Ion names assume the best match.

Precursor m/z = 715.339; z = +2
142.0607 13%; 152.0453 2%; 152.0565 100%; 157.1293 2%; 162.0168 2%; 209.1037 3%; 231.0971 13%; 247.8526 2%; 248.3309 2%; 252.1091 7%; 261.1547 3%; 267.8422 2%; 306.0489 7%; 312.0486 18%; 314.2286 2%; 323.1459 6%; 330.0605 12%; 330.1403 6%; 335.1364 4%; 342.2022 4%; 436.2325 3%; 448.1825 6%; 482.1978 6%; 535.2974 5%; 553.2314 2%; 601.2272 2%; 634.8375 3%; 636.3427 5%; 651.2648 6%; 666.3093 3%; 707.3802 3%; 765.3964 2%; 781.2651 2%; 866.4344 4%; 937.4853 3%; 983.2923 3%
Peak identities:
y2 231.0971
b4 330.1403
y4 482.1978
y5 553.2314
y6 666.3093
y7 765.3964
y8 866.4344
y9 937.4853
Sequence: ASGNYATVIAHNPD
Confidence in the match: fairly confident, 90%
Not ruled out: none found
Monoisotopic mass: 1428.6634 Da; Bond coverage: 8 of 13; Source protein: Large ribosomal subunit protein uL2 (rpl-8, Q9XVF7); Protein positions: 129-142; Precursor neutral mass: 1428.663 Da; Termini: one end was not made by the enzyme; Order taken from the database: A1-N4, H11-N12, P13-D14

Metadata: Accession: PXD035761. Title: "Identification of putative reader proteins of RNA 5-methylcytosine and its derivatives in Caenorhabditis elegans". The biological source of the sample is Caenorhabditis elegans. Enzyme used for proteolysis: trypsin. The data come from Q Exactive. Where isotope peaks gave a fragment's charge, it was converted to its singly charged m/z.